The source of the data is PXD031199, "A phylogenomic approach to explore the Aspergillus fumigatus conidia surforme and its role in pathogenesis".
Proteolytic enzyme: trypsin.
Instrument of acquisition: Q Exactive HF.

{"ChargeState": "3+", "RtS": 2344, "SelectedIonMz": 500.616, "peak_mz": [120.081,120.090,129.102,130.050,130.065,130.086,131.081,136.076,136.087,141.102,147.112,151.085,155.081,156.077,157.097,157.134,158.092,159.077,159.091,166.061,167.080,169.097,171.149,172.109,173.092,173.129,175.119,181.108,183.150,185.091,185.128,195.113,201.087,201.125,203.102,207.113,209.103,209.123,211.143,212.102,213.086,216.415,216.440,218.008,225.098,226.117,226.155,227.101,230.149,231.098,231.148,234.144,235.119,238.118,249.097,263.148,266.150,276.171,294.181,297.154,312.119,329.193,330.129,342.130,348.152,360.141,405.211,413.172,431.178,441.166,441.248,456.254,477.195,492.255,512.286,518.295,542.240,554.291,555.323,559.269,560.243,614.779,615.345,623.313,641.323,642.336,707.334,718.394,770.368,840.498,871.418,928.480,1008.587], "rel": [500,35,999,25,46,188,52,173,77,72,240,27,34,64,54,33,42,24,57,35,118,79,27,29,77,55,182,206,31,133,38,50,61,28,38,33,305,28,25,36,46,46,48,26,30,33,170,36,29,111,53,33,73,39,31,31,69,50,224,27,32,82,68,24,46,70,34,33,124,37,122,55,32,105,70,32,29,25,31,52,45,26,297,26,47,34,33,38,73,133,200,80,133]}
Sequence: HAPSVPAPKPLTER - 0.99
PTMs: none; Intensity explained: 19%; Cleavages seen: 7 of 13; Observed mass: 1498.826 Da; Specificity: one end was not made by the enzyme; Order not fixed by the main ion series: H1-A2, P3-V5, P6-A7, P8-K9, T12-E13
Marked peaks: 175.119 y1, 405.211 y3, 518.295 y4, 615.345 y5, 840.498 y7, 1008.587 y9, 209.103 b2, 492.255 b5, 158.092 y1-NH3, 642.336 b7-H2O, 181.108 a2